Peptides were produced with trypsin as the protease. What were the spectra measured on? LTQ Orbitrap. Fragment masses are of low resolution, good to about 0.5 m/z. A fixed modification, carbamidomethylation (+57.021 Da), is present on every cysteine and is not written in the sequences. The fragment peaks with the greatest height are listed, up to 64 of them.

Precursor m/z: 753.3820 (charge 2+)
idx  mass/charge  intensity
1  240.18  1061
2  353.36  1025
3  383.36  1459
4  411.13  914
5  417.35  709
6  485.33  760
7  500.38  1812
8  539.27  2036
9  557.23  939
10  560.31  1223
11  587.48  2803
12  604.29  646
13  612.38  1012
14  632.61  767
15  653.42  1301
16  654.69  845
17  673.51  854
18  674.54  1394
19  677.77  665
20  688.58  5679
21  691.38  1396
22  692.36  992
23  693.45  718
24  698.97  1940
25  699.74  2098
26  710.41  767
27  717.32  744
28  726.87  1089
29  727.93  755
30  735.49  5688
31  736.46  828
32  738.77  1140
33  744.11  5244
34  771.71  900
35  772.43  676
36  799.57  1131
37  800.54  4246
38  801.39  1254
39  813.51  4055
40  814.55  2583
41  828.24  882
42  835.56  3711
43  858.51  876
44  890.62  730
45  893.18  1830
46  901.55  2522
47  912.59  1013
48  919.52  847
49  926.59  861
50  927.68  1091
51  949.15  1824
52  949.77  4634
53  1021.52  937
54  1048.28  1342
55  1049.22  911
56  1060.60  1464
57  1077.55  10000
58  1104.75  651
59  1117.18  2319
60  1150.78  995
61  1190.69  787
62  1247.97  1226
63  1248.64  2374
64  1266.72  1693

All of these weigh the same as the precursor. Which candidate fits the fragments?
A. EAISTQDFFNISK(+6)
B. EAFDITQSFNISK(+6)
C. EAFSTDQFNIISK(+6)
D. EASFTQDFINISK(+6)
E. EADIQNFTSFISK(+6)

Option E.

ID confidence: 99%
Ions assigned:
240.18  y2
353.36  y3
500.38  y4
587.48  y5
688.58  y6
835.56  y7
949.77  y8
1077.55  y9
1190.69  y10
557.23  b5
919.52  b8
1266.72  b11
1060.60  y9-17
539.27  b5-18
800.54  b7-18
901.55  b8-18
1248.64  b11-18
653.42  b6-18 or y11^2
744.11  parent-18^2